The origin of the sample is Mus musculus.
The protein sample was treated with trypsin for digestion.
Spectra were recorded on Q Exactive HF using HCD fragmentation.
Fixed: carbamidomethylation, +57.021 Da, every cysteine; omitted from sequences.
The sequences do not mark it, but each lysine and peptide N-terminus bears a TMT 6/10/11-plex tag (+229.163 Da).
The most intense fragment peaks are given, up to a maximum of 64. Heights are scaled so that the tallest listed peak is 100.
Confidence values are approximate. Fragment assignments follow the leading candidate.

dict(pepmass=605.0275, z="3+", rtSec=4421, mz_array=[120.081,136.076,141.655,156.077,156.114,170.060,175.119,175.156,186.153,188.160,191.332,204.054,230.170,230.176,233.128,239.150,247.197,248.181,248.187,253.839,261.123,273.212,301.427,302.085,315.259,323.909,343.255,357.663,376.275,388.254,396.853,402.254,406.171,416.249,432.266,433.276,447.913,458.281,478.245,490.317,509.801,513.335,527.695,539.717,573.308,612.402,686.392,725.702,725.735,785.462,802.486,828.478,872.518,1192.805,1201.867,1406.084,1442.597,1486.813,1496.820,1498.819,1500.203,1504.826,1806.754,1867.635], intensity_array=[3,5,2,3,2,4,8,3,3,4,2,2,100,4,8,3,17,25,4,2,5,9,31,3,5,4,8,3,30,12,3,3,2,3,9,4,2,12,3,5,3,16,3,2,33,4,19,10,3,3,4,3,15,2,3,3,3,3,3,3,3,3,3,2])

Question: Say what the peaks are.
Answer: intact tag at 230.170, b3 at 573.308, y1 at 376.275, b4 at 686.392, y2 at 513.335, y5 at 872.518, b2 at 458.281, b1 at 343.255, immonium Y at 136.076, a1 at 315.259, y3 at 612.402, b5 at 785.462

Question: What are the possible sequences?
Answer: LDDLVRPYVHK
Assignment confidence: confident, 99%

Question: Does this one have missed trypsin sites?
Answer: It has none.